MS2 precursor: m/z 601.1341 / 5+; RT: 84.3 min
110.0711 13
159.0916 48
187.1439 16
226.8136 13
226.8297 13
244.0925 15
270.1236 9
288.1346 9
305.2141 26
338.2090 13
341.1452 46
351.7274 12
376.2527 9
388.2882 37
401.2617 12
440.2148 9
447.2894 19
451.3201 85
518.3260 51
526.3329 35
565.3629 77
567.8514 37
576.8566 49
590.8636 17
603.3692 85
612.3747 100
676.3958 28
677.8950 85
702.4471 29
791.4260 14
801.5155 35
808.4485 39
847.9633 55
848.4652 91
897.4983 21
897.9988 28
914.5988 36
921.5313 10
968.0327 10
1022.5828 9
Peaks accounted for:
y1 451.3201
y2 565.3629
y4 808.4485
y5 921.5313
y6 1022.5828
b1 376.2527
b2 447.2894
b3 518.3260
b5 702.4471
b6 801.5155
b7 914.5988
b8++ 526.3329
b9++ 576.8566
b10++ 612.3747
b11++ 677.8950
b15++ 847.9633
b16++ 897.4983
y3-NH3 676.3958
y4-NH3 791.4260
b9-H2O++ 567.8514
b10-H2O++ 603.3692
int DQ 244.0925
int WT-H2O 270.1236
int WT 288.1346
int PAGD 341.1452
int PAGDV 440.2148
immonium H 110.0711
immonium W 159.0916
intact tag 305.2141
b15++ iso1 848.4652
b16++ iso1 897.9988
Assignment: [TMTpro]-AAAIAVIHTAMPAGDVWTIDQNK[TMTpro], 0.99
Modified residues: a TMTpro tag on the N-terminus and a TMTpro tag on K23
Formula: C122[13C]14H219N31[15N]4O38S
Precursor error: -0.4 ppm
Intensity explained: 89%

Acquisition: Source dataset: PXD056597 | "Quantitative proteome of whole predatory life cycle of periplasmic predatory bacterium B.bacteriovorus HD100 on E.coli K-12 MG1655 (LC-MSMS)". Organism of origin: Bdellovibrio bacteriovorus HD100. Experimental condition: strain: HD100 and K-12 MG1655; material: cell pellet; genotype: wild type; medium: Ca/HEPES buffer. Protein digestion was performed with trypsin. Acquired on Orbitrap Fusion Lumos.